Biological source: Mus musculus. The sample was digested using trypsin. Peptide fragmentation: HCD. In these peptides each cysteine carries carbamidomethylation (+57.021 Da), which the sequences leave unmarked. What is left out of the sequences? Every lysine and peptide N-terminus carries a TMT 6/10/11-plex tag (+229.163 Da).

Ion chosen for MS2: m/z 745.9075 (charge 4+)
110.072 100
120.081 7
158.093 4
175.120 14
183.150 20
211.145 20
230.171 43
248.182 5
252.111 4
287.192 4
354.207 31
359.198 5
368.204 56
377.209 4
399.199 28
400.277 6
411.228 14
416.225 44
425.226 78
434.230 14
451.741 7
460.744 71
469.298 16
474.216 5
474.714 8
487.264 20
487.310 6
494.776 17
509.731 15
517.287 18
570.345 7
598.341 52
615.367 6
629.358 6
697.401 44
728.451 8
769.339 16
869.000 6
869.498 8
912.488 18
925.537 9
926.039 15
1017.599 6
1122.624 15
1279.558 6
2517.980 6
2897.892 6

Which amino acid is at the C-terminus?
Arginine, i.e. R.

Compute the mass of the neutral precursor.
Evaluating 4 × (m/z − 1.00728) gives 2979.601 Da.

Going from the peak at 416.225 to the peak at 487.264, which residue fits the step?
A gap of 71.039 fits alanine (A), residue mass 71.037.

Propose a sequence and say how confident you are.
GLS[Phospho]EHNALLQKEPLSQPLAPGSR (0.99)

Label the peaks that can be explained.
175.12  y1
416.23  y4
487.26  y5
697.40  y7
912.49  y9
1122.62  y11
869.00  y14(2+)
925.54  y15(2+)
1017.60  y17(2+)
287.19  b1
400.28  b2
474.22  b6(2+)
509.73  b7(2+)
158.09  y1-17
399.20  y4-17
469.30  b3-98
598.34  b4-98
368.20  b5-98(2+)
425.23  b6-98(2+)
460.74  b7-98(2+)
517.29  b8-98(2+)
183.15  int PL-28
211.15  int PL
252.11  int HN
487.31  int KE
615.37  int QKE
728.45  int LQKE
110.07  imm. H
230.17  tag ion
869.50  y14(2+) isotope
926.04  y15(2+) isotope

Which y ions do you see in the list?
y1, y4, y5, y7, y9, y11, y14, y15 and y17.

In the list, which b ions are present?
b1, b2, b6 and b7.

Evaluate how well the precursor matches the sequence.
Calc. m/z 745.9060, error +2.0 ppm.

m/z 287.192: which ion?
The ion observed at m/z 287.192 is b1. It represents the first residue (G), charge 1+.